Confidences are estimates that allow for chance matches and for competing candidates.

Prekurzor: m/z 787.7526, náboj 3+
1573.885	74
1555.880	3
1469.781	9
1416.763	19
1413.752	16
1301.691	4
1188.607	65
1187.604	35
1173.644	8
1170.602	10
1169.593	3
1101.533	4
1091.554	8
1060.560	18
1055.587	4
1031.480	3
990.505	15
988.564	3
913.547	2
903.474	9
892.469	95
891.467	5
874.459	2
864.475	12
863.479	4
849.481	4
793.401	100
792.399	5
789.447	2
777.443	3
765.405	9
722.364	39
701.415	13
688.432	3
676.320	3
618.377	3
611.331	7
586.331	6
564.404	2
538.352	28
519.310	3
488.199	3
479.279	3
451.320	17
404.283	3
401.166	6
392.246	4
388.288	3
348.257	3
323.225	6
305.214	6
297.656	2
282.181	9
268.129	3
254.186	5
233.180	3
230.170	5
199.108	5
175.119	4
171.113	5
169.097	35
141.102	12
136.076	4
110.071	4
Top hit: [+304.2071]-SSDQAVPAIPTSN[+0.9840]SYSK[+304.2071]
Estimated confidence: probable
Close rivals: n/a
Mass error: +0.1 ppm
Bond coverage: 13 of 16
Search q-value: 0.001
Organism: Rattus norvegicus
Observed mass: 2360.236 Da
Order not fixed by the main ion series: D3-Q4, P7-A8, N13-S14
Peak identities:
1573.885	74 [?]
1555.880	3 [?]
1469.781	9 [y11]
1416.763	19 [?]
1413.752	16 [?]
1301.691	4 [y9]
1188.607	65 [y8]
1187.604	35 [?]
1173.644	8 [b9]
1170.602	10 [y8-H2O]
1169.593	3 [?]
1101.533	4 [?]
1091.554	8 [y7]
1060.560	18 [b8]
1055.587	4 [?]
1031.480	3 [?]
990.505	15 [y6]
988.564	3 [?]
913.547	2 [?]
903.474	9 [y5]
892.469	95 [b6]
891.467	5 [?]
874.459	2 [b6-H2O]
864.475	12 [a6]
863.479	4 [?]
849.481	4 [?]
793.401	100 [b5]
792.399	5 [?]
789.447	2 [?]
777.443	3 [?]
765.405	9 [a5]
722.364	39 [b4]
701.415	13 [y3]
688.432	3 [?]
676.320	3 [?]
618.377	3 [?]
611.331	7 [?]
586.331	6 [?]
564.404	2 [?]
538.352	28 [y2]
519.310	3 [?]
488.199	3 [int. PTSN[+0.9840]S]
479.279	3 [b2]
451.320	17 [y1]
404.283	3 [?]
401.166	6 [int. PTSN[+0.9840]]
392.246	4 [b1]
388.288	3 [?]
348.257	3 [?]
323.225	6 [?]
305.214	6 [intact tag]
297.656	2 [?]
282.181	9 [int. PAI]
268.129	3 [?]
254.186	5 [?]
233.180	3 [?]
230.170	5 [?]
199.108	5 [int. PT]
175.119	4 [?]
171.113	5 [int. AV]
169.097	35 [int. PA]
141.102	12 [int. PA-CO]
136.076	4 [Imm-Y]
110.071	4 [?]

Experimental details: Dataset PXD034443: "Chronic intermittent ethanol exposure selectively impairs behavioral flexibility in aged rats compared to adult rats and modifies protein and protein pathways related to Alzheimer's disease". The sample is from Rattus norvegicus. Sample conditions: material: hippocampus; time: aged (70 weeks old at start); tmt mix: ethanol gavage and water gavage rats; fraction: 22. The proteins underwent trypsin digestion. Recorded on Q Exactive HF.